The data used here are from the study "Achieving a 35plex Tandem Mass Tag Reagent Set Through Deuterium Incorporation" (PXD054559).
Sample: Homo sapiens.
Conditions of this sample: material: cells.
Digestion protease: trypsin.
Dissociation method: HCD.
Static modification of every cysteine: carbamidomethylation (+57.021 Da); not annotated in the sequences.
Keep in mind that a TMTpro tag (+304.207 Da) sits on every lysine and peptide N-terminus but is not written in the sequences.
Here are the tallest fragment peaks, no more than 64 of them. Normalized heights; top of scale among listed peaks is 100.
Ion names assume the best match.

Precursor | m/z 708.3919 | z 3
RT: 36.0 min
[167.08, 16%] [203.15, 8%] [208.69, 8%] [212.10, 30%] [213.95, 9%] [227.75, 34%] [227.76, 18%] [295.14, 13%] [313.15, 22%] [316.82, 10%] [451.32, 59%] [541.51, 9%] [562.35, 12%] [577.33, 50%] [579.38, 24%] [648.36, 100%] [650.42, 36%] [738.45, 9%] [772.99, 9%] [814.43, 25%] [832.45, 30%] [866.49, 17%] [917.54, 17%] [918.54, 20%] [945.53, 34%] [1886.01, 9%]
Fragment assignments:
y1 451.32
y2 579.38
y3 650.42
y5 866.49
b3 577.33
b4 648.36
b6 832.45
b7 945.53
y2-NH3 562.35
b6-H2O 814.43
a7 917.54
internal PN 212.10
internal PNT-H2O 295.14
internal PNT 313.15
a7 iso1 918.54
Match: GSQAPSLPNTSEAQK (firm, 99%)
Modifications: only the fixed ones
Formula: C78[13C]14H153N21[15N]4O31
Monoisotopic mass: 2122.1515 Da
Mass error: +1.1 ppm
Protein's organism: Homo sapiens
Measured neutral mass: 2122.154 Da
Residues the ladder does not order: G1-Q3, P5-S6, P8-T10, S11-E12